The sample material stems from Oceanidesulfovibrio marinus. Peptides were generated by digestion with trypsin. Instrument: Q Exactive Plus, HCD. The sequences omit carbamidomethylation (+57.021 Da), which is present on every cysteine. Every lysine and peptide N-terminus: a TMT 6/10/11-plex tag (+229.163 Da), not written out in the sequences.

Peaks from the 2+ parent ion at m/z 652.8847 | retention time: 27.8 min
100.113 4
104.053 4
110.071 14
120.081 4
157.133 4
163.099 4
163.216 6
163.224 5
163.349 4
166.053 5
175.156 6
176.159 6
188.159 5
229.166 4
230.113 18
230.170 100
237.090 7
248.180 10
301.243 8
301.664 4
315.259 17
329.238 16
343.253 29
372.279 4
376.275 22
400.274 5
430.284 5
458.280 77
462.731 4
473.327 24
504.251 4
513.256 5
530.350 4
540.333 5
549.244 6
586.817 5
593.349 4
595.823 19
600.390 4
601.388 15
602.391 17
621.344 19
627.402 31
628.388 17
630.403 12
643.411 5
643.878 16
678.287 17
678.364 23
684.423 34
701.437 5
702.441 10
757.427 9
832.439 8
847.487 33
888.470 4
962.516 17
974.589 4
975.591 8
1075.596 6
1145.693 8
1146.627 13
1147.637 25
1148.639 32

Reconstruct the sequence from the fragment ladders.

A neutral mass of 1303.755 Da follows from the precursor at m/z 652.8847 with charge 2+.

y ladder, read from the C-terminal end, beginning with water plus a proton (19.018):
y1 376.275: +357.257 = K(+229.16)
y2 473.327: +97.052 = P
y3 530.350: +57.023 = G
y4 627.402: +97.052 = P
y5 684.423: +57.021 = G
y6 847.487: +163.064 = Y
y7 962.516: +115.029 = D
The whole peptide (MH+) lies 342.25 above the last y ion, matching L/I with the terminal +229.16

b ladder from the N-terminus, baseline proton = 1.007:
b1 343.253: +342.246 = L/I with the terminal +229.16
b2 458.280: +115.027 = D
b3 621.344: +163.064 = Y
b4 678.364: +57.020 = G
b6 832.439: +154.075 = maybe G + P; order not shown
Last b ion to MH+ minus water: 454.31 = maybe K(+229.16) + P; order not shown

Answer: the peptide is LDYGPGPK, with calculated mass 1303.754 Da. The masses do not tell L from I, so that choice is not read from the ladders.

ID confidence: confident, 99%
Assignments: 230.170 = whole tag; 315.259 = a1; 343.253 = b1; 376.275 = y1; 430.284 = a2; 458.280 = b2; 473.327 = y2; 530.350 = y3; 593.349 = a3; 621.344 = b3; 627.402 = y4; 643.878 = precursor-H2O++; 678.364 = b4; 684.423 = y5; 832.439 = b6; 847.487 = y6; 962.516 = y7